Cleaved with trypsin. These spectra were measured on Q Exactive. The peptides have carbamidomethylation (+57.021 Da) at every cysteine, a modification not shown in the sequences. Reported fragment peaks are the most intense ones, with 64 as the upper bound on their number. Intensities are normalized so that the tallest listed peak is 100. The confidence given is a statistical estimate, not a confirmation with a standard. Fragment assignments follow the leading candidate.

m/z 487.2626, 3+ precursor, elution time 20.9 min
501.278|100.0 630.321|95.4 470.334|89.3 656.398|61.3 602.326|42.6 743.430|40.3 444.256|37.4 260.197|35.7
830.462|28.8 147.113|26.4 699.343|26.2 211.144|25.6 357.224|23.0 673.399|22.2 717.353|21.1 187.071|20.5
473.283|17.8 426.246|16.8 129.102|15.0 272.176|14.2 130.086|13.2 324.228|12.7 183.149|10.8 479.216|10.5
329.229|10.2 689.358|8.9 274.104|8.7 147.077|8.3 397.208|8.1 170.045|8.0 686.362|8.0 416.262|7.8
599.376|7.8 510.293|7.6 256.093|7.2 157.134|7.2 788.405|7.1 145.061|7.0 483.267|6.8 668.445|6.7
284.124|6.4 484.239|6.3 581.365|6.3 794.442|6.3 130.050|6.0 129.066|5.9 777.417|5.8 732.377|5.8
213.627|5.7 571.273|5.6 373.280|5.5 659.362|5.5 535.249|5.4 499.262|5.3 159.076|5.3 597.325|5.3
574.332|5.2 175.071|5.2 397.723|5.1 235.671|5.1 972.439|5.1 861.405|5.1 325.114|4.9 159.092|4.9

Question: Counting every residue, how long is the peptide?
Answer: The peptide has 14 residues.

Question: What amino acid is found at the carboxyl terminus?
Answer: K, that is, lysine.

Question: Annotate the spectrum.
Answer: 147.113 [y1] | 260.197 [y2] | 373.280 [y3] | 470.334 [y4] | 235.671 [y4++] | 599.376 [y5] | 656.398 [y6] | 743.430 [y7] | 830.462 [y8] | 357.224 [b3] | 444.256 [b4] | 501.278 [b5] | 630.321 [b6] | 717.353 [b7] | 861.405 [b9] | 129.102 [y1-H2O] | 130.086 [y1-NH3] | 581.365 [y5-H2O] | 426.246 [b4-H2O] | 213.627 [b4-H2O++] | 483.267 [b5-H2O] | 699.343 [b7-H2O] | 972.439 [b10-H2O] | 535.249 [b11-H2O++] | 329.229 [a3] | 416.262 [a4] | 473.283 [a5] | 602.326 [a6] | 689.358 [a7] | 145.061 [internal SG] | 147.077 [internal SS-CO] | 159.076 [internal GE-CO] | 175.071 [internal SS] | 183.149 [internal PL-CO] | 187.071 [internal GE] | 211.144 [internal PL] | 256.093 [internal SGE-H2O] | 274.104 [internal SGE] | 284.124 [internal GEP] | 324.228 [internal PLI] | 397.208 [internal GEPL]

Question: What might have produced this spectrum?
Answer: RSLSGESSGEPLIK, 99%